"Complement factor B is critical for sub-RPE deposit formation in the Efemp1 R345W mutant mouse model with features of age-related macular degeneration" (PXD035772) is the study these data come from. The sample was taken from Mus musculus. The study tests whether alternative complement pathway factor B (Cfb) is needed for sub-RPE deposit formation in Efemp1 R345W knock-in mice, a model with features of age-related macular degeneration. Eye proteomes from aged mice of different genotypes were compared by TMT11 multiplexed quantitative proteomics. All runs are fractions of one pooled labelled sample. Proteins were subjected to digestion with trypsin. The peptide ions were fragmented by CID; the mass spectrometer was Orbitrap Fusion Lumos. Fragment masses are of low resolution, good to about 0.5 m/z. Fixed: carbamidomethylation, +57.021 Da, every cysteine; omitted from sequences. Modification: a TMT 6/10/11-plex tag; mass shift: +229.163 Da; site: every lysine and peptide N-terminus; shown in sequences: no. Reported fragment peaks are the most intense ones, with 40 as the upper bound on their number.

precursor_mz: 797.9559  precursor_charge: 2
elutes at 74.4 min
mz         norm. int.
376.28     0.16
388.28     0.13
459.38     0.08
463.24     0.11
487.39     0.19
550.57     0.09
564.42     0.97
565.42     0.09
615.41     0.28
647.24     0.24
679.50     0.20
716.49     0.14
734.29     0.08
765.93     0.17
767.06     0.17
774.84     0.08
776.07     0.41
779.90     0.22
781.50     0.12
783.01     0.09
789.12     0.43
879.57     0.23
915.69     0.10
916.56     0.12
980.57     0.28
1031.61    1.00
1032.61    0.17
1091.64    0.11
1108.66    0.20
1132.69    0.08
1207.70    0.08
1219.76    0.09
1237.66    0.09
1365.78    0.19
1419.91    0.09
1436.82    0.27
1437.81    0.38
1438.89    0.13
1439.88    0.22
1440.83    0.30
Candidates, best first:
* GTVQTSLDTSK	0.99
Elemental formula: C62[13C]8H121N15[15N]2O24
Theoretical neutral mass: 1593.8979 Da
Mass error: -0.4 ppm
Matched intensity: 60%
From protein: Perilipin-4 (Plin4, O88492)
Taxon: Mus musculus
Neutral mass: 1593.897 Da
Assignments: y1 at 376.28, b2 at 388.28, a3 at 459.38, y2 at 463.24, b3 at 487.39, y3 at 564.42, y3 M+1 at 565.42, b4 at 615.41, y4 at 679.50, b5 at 716.49, parent-H2O(2+) at 789.12, y6 at 879.57, b7 at 916.56, y7 at 980.57, b8 at 1031.61, b8 M+1 at 1032.61, y8-NH3 at 1091.64, y8 at 1108.66, b9 at 1132.69, y9 at 1207.70, b10 at 1219.76